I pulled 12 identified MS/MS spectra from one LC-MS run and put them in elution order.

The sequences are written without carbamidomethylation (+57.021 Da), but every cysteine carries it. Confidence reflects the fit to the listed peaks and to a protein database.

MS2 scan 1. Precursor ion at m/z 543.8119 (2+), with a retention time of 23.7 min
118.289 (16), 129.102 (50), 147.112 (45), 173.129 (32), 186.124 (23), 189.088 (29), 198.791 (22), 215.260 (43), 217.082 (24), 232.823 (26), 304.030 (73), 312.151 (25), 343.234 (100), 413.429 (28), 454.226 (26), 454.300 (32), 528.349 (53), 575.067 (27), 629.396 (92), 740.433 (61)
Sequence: ESLQTGKPVK (99%)
Monoisotopic mass: 1085.6081 Da
Matched intensity: 65%
Protein's organism: Helicobacter cinaedi
Explained peaks: 147.11 y1, 343.23 y3, 528.35 y5, 629.40 y6, 217.08 b2, 129.10 y1-H2O, 454.30 y4-NH3, 740.43 y7-NH3, 312.15 b3-H2O, 189.09 a2, 186.12 GK internal

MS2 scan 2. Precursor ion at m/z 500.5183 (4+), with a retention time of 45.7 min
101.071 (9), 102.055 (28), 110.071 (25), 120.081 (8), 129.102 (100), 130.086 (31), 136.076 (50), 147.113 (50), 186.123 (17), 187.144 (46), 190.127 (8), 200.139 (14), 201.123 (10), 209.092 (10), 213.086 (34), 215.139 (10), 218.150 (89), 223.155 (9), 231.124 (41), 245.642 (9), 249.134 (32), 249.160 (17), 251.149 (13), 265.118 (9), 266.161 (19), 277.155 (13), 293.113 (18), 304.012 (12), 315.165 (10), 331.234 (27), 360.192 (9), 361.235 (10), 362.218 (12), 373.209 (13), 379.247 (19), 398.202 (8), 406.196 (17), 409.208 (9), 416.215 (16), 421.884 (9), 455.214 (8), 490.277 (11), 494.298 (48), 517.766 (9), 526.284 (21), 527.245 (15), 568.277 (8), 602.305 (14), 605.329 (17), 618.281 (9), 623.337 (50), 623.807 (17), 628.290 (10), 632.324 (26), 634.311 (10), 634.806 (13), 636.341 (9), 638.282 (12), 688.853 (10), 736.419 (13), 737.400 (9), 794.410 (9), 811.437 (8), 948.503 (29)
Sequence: KHIQETGKEPDIEYIAK (99%)
Monoisotopic mass: 1998.0422 Da
Matched intensity: 80%
Protein's organism: Helicobacter cinaedi
Explained peaks: 147.11 y1, 218.15 y2, 331.23 y3, 494.30 y4, 623.34 y5, 736.42 y6, 948.50 y8, 266.16 b2, 379.25 b3, 190.13 b3^2, 636.34 b5, 737.40 b6, 794.41 b7, 526.28 b9^2, 632.32 b11^2, 421.88 b11^3, 688.85 b12^2, 129.10 y1-H2O, 130.09 y1-NH3, 200.14 y2-H2O, 201.12 y2-NH3, 605.33 y5-H2O, 249.13 b2-NH3, 361.24 b3-H2O, 362.22 b3-NH3, 490.28 b4-NH3, 245.64 b4-NH3^2, 360.19 b6-H2O^2, 517.77 b9-NH3^2, 623.81 b11-NH3^2, 186.12 GK internal, 213.09 PD internal, 223.16 HI-CO internal, 249.16 YI-CO internal, 251.15 HI internal, 265.12 EY-CO internal, 277.16 YI internal, 293.11 EY internal, 315.17 GKE internal, 406.20 IEY internal, 416.22 ETGK internal, 455.21 EPDI internal, 101.07 imm. Q, 102.06 imm. E, 110.07 imm. H, 136.08 imm. Y

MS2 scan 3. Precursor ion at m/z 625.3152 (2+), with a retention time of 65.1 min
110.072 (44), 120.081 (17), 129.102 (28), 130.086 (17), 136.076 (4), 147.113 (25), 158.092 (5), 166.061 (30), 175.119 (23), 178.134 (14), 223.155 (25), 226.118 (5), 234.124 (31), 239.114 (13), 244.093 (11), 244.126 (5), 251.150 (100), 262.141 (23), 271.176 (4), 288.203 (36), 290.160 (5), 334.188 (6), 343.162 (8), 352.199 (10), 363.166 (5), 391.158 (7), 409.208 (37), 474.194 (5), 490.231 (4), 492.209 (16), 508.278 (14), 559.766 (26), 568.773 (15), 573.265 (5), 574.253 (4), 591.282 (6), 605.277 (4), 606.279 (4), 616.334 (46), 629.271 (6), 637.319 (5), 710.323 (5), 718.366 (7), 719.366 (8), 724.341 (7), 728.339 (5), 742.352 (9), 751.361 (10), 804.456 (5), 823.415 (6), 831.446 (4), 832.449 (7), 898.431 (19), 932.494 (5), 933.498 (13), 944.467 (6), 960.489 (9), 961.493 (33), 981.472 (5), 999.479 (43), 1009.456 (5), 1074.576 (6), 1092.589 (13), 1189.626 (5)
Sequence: LHTFNEVFDK (99%)
Monoisotopic mass: 1248.6139 Da
Matched intensity: 59%
Protein's organism: Helicobacter cinaedi
Explained peaks: 147.11 y1, 262.14 y2, 409.21 y3, 508.28 y4, 637.32 y5, 751.36 y6, 898.43 y7, 999.48 y8, 568.77 y9^2, 251.15 b2, 352.20 b3, 742.35 b6, 129.10 y1-H2O, 130.09 y1-NH3, 244.13 y2-H2O, 981.47 y8-H2O, 559.77 y9-H2O^2, 334.19 b3-H2O, 724.34 b6-H2O, 363.17 b6-NH3^2, 823.42 b7-H2O, 223.16 a2, 239.11 HT internal, 244.09 NE internal, 343.16 NEV internal, 490.23 FNEV internal, 492.21 TFNE internal, 110.07 imm. H, 120.08 imm. F
Probable co-eluting peptide: RGGYGNLIEIR, charge 2, m/z 624.35; its peaks: 175.12 y1, 288.20 y2, 605.28 b6, 718.37 b7, 831.45 b8, 960.49 b9

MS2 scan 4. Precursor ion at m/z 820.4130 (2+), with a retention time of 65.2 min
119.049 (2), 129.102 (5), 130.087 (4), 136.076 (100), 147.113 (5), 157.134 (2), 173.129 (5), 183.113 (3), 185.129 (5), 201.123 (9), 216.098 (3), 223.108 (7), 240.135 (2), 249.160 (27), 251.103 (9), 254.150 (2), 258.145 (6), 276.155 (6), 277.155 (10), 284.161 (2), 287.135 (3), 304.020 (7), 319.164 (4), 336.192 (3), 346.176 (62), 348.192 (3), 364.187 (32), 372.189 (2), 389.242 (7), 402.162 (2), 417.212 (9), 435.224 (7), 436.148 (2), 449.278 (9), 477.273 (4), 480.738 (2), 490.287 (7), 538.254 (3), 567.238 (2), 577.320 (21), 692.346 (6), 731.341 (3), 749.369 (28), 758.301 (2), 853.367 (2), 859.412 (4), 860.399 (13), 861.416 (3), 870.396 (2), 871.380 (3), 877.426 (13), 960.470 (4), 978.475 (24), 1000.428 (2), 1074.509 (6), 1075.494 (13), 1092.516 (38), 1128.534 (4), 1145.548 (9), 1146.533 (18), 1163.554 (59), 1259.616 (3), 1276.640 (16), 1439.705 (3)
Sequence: LSYIANTQGDSTLEK (99%)
Monoisotopic mass: 1638.8101 Da
Matched intensity: 92%
Protein's organism: Helicobacter cinaedi
Explained peaks: 147.11 y1, 276.16 y2, 389.24 y3, 490.29 y4, 577.32 y5, 692.35 y6, 749.37 y7, 877.43 y8, 978.48 y9, 1092.52 y10, 1163.55 y11, 1276.64 y12, 1439.71 y13, 201.12 b2, 364.19 b3, 477.27 b4, 129.10 y1-H2O, 130.09 y1-NH3, 258.15 y2-H2O, 859.41 y8-H2O, 860.40 y8-NH3, 960.47 y9-H2O, 480.74 y9-H2O^2, 1074.51 y10-H2O, 1075.49 y10-NH3, 538.25 y10-NH3^2, 1145.55 y11-H2O, 1146.53 y11-NH3, 1259.62 y12-NH3, 183.11 b2-H2O, 346.18 b3-H2O, 173.13 a2, 336.19 a3, 449.28 a4, 157.13 IA-CO internal, 185.13 IA internal, 216.10 NT internal, 223.11 SY-CO internal, 249.16 YI-CO internal, 251.10 SY internal, 277.16 YI internal, 287.14 ANT internal, 348.19 YIA internal, 402.16 TQGD internal, 435.22 SYIA internal, 136.08 imm. Y

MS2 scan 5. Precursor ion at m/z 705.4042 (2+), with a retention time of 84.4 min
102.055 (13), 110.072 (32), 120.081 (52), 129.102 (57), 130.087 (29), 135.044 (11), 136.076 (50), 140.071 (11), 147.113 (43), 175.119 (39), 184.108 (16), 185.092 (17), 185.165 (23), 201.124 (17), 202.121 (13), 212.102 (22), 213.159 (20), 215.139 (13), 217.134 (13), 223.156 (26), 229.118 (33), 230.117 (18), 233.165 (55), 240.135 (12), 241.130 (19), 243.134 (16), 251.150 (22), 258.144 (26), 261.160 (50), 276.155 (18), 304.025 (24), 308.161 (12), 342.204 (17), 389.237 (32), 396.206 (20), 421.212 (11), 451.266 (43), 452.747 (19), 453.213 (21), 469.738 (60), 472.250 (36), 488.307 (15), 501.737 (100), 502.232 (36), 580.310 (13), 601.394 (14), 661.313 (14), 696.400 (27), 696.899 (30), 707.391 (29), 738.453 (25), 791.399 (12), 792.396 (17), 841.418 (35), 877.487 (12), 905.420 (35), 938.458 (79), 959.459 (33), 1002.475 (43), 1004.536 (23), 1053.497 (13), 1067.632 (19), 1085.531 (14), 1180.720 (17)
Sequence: QTLESLHLVLEK (99%)
Monoisotopic mass: 1408.7926 Da
Matched intensity: 33%
Protein's organism: Helicobacter cinaedi
Explained peaks: 147.11 y1, 276.16 y2, 389.24 y3, 488.31 y4, 601.39 y5, 738.45 y6, 230.12 b2, 129.10 y1-H2O, 130.09 y1-NH3, 258.14 y2-H2O, 212.10 b2-H2O, 791.40 b7-H2O, 792.40 b7-NH3, 396.21 b7-H2O^2, 452.75 b8-H2O^2, 1004.54 b9-NH3, 202.12 a2, 696.40 p-H2O^2, 696.90 p-NH3^2, 342.20 VLE internal, 451.27 SLHL internal, 102.06 imm. E, 110.07 imm. H

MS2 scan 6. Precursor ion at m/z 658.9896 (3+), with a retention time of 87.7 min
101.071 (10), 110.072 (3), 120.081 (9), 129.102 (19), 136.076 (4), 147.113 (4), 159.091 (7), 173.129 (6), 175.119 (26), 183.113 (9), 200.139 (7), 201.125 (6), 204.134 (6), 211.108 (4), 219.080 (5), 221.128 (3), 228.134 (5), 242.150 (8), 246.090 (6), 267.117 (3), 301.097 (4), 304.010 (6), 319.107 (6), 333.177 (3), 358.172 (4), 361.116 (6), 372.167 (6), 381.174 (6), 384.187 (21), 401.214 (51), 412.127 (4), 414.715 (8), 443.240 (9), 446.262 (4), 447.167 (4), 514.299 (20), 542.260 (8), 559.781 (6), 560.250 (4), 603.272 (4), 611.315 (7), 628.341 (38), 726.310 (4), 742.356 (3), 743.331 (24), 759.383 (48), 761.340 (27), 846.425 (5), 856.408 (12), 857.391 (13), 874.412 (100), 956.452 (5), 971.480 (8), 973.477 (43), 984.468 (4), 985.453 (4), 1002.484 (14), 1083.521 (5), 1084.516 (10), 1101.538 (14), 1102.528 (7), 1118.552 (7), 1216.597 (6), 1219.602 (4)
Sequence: KWQCGTIQVDMNLPER (99%)
Monoisotopic mass: 1973.9452 Da
Matched intensity: 61%
Protein's organism: Helicobacter cinaedi
Explained peaks: 175.12 y1, 401.21 y3, 514.30 y4, 628.34 y5, 759.38 y6, 973.48 y8, 443.24 b3, 603.27 b4, 761.34 b6, 381.17 b6^2, 1002.48 b8, 384.19 y3-NH3, 611.32 y5-NH3, 742.36 y6-NH3, 956.45 y8-NH3, 743.33 b6-H2O, 372.17 b6-H2O^2, 856.41 b7-H2O, 857.39 b7-NH3, 984.47 b8-H2O, 985.45 b8-NH3, 1084.52 b9-NH3, 200.14 QV-CO internal, 228.13 QV internal, 242.15 IQ internal, 246.09 MN internal, 301.10 CGT-H2O internal, 319.11 CGT internal, 361.12 DMN internal, 447.17 QCGT internal, 101.07 imm. Q, 159.09 imm. W

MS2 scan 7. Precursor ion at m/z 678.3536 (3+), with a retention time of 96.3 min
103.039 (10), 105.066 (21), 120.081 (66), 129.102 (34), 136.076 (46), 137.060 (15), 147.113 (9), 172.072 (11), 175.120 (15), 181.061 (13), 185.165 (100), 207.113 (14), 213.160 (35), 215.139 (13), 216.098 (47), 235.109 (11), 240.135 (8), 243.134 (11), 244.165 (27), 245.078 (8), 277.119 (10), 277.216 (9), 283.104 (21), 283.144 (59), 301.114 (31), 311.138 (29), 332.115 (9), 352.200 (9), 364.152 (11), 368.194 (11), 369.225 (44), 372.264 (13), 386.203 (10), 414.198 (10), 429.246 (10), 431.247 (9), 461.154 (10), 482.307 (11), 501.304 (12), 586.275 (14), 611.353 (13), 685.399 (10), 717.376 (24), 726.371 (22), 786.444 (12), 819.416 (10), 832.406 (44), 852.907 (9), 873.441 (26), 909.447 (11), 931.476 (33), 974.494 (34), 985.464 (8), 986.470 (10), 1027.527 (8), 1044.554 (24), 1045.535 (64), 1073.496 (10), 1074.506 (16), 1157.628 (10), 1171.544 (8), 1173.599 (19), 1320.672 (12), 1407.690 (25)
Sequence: VLEGNISFELVDTDEKPK (99%)
Monoisotopic mass: 2032.0365 Da
Matched intensity: 43%
Protein's organism: Helicobacter cinaedi
Explained peaks: 147.11 y1, 244.17 y2, 372.26 y3, 501.30 y4, 717.38 y6, 832.41 y7, 931.48 y8, 1044.55 y9, 1173.60 y10, 1320.67 y11, 1407.69 y12, 213.16 b2, 129.10 y1-H2O, 1027.53 y9-NH3, 185.17 a2, 283.10 EGN-H2O internal, 301.11 EGN internal, 364.15 SFE internal, 414.20 LEGN internal, 461.15 DTDE internal, 120.08 imm. F

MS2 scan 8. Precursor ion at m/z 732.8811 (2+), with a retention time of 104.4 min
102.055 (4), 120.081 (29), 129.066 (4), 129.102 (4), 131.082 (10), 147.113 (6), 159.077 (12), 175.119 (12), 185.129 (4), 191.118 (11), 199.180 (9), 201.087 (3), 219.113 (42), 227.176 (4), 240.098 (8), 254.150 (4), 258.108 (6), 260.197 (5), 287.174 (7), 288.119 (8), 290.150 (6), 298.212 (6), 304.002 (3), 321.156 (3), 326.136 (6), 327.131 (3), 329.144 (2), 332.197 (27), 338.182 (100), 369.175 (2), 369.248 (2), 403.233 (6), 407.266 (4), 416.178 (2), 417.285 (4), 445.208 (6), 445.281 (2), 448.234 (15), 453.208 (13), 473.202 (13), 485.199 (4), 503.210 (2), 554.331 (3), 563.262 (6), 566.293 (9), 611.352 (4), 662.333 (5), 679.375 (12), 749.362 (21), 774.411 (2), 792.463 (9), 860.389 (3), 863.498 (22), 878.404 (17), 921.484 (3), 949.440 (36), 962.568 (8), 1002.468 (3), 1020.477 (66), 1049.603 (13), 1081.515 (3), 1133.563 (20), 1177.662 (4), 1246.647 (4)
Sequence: FALIAAESVDCIR (99%)
Monoisotopic mass: 1463.7443 Da
Matched intensity: 52%
Protein's organism: Helicobacter cinaedi
Explained peaks: 175.12 y1, 448.23 y3, 563.26 y4, 662.33 y5, 749.36 y6, 878.40 y7, 949.44 y8, 1020.48 y9, 1133.56 y10, 1246.65 y11, 219.11 b2, 332.20 b3, 445.28 b4, 860.39 y7-H2O, 1002.47 y9-H2O, 191.12 a2, 417.29 a4, 185.13 AL internal, 199.18 LI-CO internal, 201.09 AE internal, 227.18 LI internal, 288.12 AES internal, 298.21 ALI internal, 369.25 ALIA internal, 102.06 imm. E, 120.08 imm. F
Probable co-eluting peptide: GTILCFYGPPGVGK, charge 2, m/z 733.38; its peaks: 147.11 y1, 159.08 b2, 554.33 y6, 611.35 y7, 774.41 y8, 921.48 y9, 1081.52 y10

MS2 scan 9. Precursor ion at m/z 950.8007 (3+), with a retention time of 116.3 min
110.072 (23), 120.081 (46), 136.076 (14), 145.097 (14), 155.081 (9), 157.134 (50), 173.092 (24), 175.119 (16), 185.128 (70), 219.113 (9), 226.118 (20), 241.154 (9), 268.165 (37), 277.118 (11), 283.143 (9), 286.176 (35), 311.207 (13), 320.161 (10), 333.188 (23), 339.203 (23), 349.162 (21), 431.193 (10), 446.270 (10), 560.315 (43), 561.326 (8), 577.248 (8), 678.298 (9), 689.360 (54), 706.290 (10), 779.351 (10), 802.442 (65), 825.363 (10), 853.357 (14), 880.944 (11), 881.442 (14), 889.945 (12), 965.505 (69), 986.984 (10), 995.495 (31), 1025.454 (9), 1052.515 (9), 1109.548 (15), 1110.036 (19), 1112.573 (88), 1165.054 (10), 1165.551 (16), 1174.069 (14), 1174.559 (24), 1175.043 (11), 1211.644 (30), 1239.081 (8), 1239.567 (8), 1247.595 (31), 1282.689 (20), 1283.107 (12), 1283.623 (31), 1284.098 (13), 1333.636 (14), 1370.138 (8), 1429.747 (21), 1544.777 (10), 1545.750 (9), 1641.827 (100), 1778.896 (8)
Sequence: IATAFENNPNHPDFAVFYLENISAR (99%)
Monoisotopic mass: 2849.3773 Da
Matched intensity: 82%
Explained peaks: 175.12 y1, 333.19 y3, 446.27 y4, 560.32 y5, 689.36 y6, 802.44 y7, 965.51 y8, 1112.57 y9, 1211.64 y10, 1282.69 y11, 1429.75 y12, 1544.78 y13, 1641.83 y14, 1778.90 y15, 889.95 y15^2, 995.50 y17^2, 1052.52 y18^2, 1109.55 y19^2, 1174.07 y20^2, 1247.60 y21^2, 1283.11 y22^2, 1333.64 y23^2, 185.13 b2, 286.18 b3, 880.94 y15-H2O^2, 881.44 y15-NH3^2, 986.98 y17-NH3^2, 1165.05 y20-H2O^2, 1165.55 y20-NH3^2, 1239.08 y21-NH3^2, 268.17 b3-H2O, 339.20 b4-H2O, 157.13 a2, 145.10 AT-CO internal, 155.08 AT-H2O internal, 173.09 AT internal, 219.11 AF internal, 277.12 FE internal, 320.16 TAF internal, 349.16 PNH internal, 431.19 PDFA internal, 110.07 imm. H, 120.08 imm. F, 136.08 imm. Y

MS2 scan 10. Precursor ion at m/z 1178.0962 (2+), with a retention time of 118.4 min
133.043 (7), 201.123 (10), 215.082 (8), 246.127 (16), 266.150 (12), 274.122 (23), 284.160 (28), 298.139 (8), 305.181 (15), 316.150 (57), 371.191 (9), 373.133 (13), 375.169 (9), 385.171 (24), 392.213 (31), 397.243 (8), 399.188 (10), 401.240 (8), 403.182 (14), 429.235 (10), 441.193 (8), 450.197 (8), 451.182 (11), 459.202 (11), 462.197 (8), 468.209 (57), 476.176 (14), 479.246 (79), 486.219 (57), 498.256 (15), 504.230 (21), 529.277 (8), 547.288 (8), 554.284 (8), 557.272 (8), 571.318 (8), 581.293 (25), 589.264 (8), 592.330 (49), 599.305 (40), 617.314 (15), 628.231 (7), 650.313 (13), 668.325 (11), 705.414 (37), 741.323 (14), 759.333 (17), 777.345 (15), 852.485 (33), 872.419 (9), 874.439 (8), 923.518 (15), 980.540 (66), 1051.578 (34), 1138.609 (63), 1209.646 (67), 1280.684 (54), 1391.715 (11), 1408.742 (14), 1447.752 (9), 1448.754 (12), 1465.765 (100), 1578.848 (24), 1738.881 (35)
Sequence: SDISTICIGQAASAGAFLLSSGTK (99%)
Monoisotopic mass: 2354.1788 Da
Matched intensity: 76%
Protein's organism: Helicobacter cinaedi
Explained peaks: 305.18 y3, 392.21 y4, 479.25 y5, 592.33 y6, 705.41 y7, 852.49 y8, 923.52 y9, 980.54 y10, 1051.58 y11, 1138.61 y12, 1209.65 y13, 1280.68 y14, 1408.74 y15, 1465.77 y16, 1578.85 y17, 1738.88 y18, 316.15 b3, 403.18 b4, 504.23 b5, 617.31 b6, 777.35 b7, 1391.72 y15-NH3, 1447.75 y16-H2O, 298.14 b3-H2O, 385.17 b4-H2O, 486.22 b5-H2O, 599.31 b6-H2O, 759.33 b7-H2O, 872.42 b8-H2O, 201.12 IS internal, 246.13 IC-CO internal, 274.12 IC internal, 375.17 TIC internal, 401.24 LLSS internal, 459.20 CIGQ internal, 133.04 imm. C(cam), 1448.75 y16-H2O 13C

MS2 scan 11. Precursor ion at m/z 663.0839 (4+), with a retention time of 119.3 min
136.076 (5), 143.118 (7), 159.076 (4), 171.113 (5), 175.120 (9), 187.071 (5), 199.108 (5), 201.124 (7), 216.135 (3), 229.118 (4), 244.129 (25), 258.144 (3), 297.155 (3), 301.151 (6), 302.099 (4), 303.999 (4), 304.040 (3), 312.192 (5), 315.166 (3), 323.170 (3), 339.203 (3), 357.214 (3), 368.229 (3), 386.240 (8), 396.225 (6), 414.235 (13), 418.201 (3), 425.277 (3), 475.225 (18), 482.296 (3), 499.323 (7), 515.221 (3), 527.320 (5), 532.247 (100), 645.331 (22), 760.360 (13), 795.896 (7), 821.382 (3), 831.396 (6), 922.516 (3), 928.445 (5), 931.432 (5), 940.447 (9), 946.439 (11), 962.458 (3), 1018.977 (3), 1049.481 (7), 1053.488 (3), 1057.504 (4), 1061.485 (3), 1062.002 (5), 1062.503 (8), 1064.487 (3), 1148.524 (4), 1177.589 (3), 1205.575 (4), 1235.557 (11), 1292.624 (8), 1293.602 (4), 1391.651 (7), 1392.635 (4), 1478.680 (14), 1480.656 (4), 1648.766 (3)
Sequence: SGVLGISGVSSDFRDLLDADLGGNER (99%)
Monoisotopic mass: 2648.3042 Da
Matched intensity: 68%
Protein's organism: Helicobacter cinaedi
Explained peaks: 175.12 y1, 418.20 y3, 475.23 y4, 532.25 y5, 645.33 y6, 323.17 y6^2, 760.36 y7, 831.40 y8, 940.45 y17^2, 1062.00 y20^2, 244.13 b3, 357.21 b4, 414.24 b5, 527.32 b6, 515.22 y5-NH3, 931.43 y17-H2O^2, 1053.49 y20-NH3^2, 339.20 b4-H2O, 396.23 b5-H2O, 216.14 a3, 386.24 a5, 499.32 a6, 143.12 LG-CO internal, 159.08 DA-CO internal, 171.11 LG internal, 187.07 DA internal, 201.12 IS internal, 229.12 DL internal, 258.14 GIS internal, 302.10 DAD internal, 315.17 GISG internal, 1062.50 y20^2 13C

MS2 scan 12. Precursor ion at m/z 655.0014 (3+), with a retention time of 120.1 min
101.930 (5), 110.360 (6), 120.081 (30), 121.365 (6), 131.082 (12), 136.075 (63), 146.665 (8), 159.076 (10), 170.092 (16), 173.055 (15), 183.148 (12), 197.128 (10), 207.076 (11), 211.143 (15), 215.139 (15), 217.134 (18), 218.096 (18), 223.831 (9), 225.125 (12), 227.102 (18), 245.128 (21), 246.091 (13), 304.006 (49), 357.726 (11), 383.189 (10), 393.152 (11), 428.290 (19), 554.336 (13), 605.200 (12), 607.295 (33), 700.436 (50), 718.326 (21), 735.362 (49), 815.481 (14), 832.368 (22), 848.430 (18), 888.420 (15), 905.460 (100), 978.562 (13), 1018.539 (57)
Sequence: NMFNDPLILGIQNNFGR (99%)
Monoisotopic mass: 1961.9782 Da
Matched intensity: 50%
Protein's organism: Helicobacter cinaedi
Explained peaks: 607.30 y5, 735.36 y6, 848.43 y7, 905.46 y8, 1018.54 y9, 246.09 b2, 393.15 b3, 832.37 b7, 718.33 y6-NH3, 888.42 y8-NH3, 605.20 b5-NH3, 218.10 a2, 183.15 PL-CO internal, 211.14 PL internal, 120.08 imm. F

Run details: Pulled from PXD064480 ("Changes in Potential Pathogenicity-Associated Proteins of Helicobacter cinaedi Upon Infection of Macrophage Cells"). Sample organism: Helicobacter cinaedi CCUG 18818 = ATCC BAA-847. Sample details: strain: ATCC BAA-847. The proteins were cleaved with trypsin. Source instrument: Q Exactive HF.